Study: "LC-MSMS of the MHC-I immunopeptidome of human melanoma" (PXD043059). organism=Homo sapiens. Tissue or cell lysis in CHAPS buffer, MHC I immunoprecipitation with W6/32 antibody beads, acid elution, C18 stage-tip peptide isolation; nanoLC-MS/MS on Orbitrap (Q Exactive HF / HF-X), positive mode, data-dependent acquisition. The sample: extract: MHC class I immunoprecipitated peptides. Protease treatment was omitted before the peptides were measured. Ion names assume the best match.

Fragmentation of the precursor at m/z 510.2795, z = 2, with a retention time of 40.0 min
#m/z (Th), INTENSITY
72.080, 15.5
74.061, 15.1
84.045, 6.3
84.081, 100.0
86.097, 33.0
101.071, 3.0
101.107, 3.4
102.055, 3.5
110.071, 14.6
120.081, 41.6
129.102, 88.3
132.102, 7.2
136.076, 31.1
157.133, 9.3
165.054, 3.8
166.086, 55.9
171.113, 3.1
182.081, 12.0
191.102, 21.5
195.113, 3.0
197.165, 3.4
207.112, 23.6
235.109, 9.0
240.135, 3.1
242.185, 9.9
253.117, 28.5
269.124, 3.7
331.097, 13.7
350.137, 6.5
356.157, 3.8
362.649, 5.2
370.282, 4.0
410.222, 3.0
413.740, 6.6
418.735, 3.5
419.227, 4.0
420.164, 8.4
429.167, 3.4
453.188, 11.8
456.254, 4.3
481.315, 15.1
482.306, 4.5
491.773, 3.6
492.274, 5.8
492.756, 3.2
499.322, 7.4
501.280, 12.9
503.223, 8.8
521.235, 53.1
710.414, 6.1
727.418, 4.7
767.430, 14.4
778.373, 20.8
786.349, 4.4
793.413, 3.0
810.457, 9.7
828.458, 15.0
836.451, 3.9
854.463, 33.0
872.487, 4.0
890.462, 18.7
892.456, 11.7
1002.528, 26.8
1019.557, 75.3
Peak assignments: 166.086 [y1 +F]; 253.117 [y2 +S]; 521.235 [y6]; 778.373 [y8 +KE]; 242.185 [b2 +KL]; 370.282 [b3 +K]; 499.322 [b4 +E]; 710.414 [b7 +PGG]; 767.430 [b8 +G]; 854.463 [b9 +S]; 235.109 [y2-H2O]; 503.223 [y6-H2O]; 481.315 [b4-H2O]; 482.306 [b4-NH3]; 836.451 [b9-H2O]; 418.735 [b9-H2O++]; 419.227 [b9-NH3++]; 101.107 [a1]; 501.280 [prec-H2O++]; 269.124 [int. PGGG]; 356.157 [int. PGGGS]; 84.045 [imm(E-H2O)]; 84.081 [imm(K-NH3)]; 86.097 [imm(L/I)]; 102.055 [imm(E)]; 120.081 [imm(F)]
Possible sequences:
1. KLKEPGGGSF [99%]
Modifications: none
Molecular formula: C46H74N12O14
Calculated monoisotopic mass: 1018.5447 Da
Error: -0.3 ppm
Share of listed intensity explained: 49%
Bond coverage: 6 of 9
Taxon: Homo sapiens
Precursor neutral mass: 1018.544 Da